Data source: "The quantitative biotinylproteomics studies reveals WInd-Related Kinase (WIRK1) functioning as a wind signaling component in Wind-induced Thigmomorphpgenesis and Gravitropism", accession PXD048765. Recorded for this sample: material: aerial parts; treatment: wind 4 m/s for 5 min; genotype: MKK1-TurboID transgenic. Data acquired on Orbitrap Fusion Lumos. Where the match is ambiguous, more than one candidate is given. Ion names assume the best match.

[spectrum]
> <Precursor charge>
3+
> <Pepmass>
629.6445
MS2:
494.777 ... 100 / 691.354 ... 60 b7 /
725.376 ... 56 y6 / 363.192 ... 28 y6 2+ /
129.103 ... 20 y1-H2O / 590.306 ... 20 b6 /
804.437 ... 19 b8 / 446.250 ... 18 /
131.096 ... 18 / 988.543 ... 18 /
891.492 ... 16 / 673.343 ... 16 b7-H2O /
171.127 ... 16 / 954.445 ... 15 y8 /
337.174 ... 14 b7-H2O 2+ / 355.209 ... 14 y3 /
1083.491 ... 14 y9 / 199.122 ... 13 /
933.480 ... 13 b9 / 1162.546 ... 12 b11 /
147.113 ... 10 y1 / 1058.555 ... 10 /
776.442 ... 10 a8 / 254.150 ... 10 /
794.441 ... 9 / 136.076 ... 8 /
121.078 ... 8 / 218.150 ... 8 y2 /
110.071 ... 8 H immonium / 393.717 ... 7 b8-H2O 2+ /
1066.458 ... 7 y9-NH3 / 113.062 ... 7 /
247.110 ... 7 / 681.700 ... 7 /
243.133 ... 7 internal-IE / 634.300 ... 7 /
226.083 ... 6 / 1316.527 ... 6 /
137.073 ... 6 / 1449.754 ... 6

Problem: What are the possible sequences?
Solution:
  RASFGATIENDPC[Carbamidomethyl]IHAK, probability 0.99

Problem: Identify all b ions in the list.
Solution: b6, b7, b8, b9 and b11.